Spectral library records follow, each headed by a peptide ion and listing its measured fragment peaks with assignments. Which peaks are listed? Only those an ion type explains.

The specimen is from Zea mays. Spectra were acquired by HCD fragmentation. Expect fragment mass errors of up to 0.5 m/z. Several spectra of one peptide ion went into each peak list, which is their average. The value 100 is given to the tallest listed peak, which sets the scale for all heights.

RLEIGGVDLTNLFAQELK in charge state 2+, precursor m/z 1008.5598
147.12: 46% "y1"
242.22: 22% "y2-H2O or a2"
260.22: 56% "y2"
270.21: 27% "b2"
371.29: 53% "a3"
389.32: 24% "y3"
399.37: 31% "b3"
500.35: 27% "y4-NH3"
512.38: 19% "b4"
517.40: 28% "y4"
527.96: 22% "b10++"
571.40: 18% "y5-NH3"
585.10: 35% "b11++"
588.44: 48% "y5"
589.46: 24% "y5 iso1"
641.67: 71% "b12++"
725.59: 22% "b7"
735.49: 30% "y6"
840.56: 100% "b8"
841.53: 38% "b8 iso1"
953.65: 40% "b9"
999.99: 58% "precursor-H2O++"
1054.74: 28% "b10"
1168.69: 55% "b11"
1169.69: 44% "b11 iso1"
1176.71: 29% "y10"
1177.71: 17% "y10 iso1"
1253.81: 25% "a12"
1281.82: 53% "b12"
1282.85: 37% "b12 iso1"
1400.85: 19% "a13"
1428.90: 39% "b13"
1471.90: 20% "a14"
1499.90: 39% "b14"
1500.92: 38% "b14 iso1"
1627.99: 22% "b15"
1628.95: 19% "b15 iso1"
1757.04: 27% "b16"
1758.05: 28% "b16 iso1"
Confidence: confident

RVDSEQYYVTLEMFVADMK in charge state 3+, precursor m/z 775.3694
135.97: 100% "Imm-Y"
147.13: 15% "y1"
278.18: 25% "y2"
371.27: 11% "b3"
393.22: 18% "y3"
439.83: 12% "b7++"
464.29: 25% "y4"
521.37: 17% "b8++"
563.39: 18% "y5"
587.33: 17% "b5"
612.58: 16% "b10-H2O++"
621.50: 16% "b10++"
668.98: 12% "b11-H2O++"
710.45: 24% "y6"
711.46: 10% "y6 iso1"
715.43: 58% "b6"
716.38: 19% "b6 iso1"
841.48: 31% "y7"
842.51: 10% "y7 iso1"
850.53: 20% "a7"
878.46: 85% "b7"
879.49: 32% "b7 iso1"
970.49: 38% "y8"
971.62: 18% "y8 iso1"
1013.52: 16% "a8"
1041.56: 52% "b8"
1042.59: 24% "b8 iso1"
1083.61: 16% "y9"
1140.65: 29% "b9"
1141.59: 10% "b9 iso1"
1184.67: 30% "y10"
1185.66: 16% "y10 iso1"
1223.63: 21% "b10-H2O"
1224.63: 13% "b10-H2O iso1"
1241.69: 12% "b10"
1283.75: 11% "y11"
Confidence: confident

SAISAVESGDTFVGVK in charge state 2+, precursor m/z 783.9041
120.17: 34% "Imm-F"
129.06: 33% "y1-H2O"
147.11: 25% "y1"
159.06: 95% "b2"
229.07: 29% "y2-NH3"
244.10: 44% "a3"
246.11: 22% "y2"
254.09: 35% "b3-H2O"
272.08: 38% "b3"
303.14: 54% "y3"
341.19: 32% "b4-H2O"
402.15: 37% "y4"
412.15: 29% "b5-H2O"
511.15: 24% "b6-H2O"
529.24: 23% "b6"
549.37: 29% "y5"
650.40: 33% "y6"
658.23: 27% "b7"
822.42: 44% "y8"
909.30: 54% "y9"
910.46: 39% "y9 iso1"
1020.43: 24% "y10-H2O"
1038.50: 100% "y10"
1039.36: 62% "y10 iso1"
1137.49: 36% "y11"
1295.61: 35% "y13"
1296.64: 32% "y13 iso1"
Confidence: confident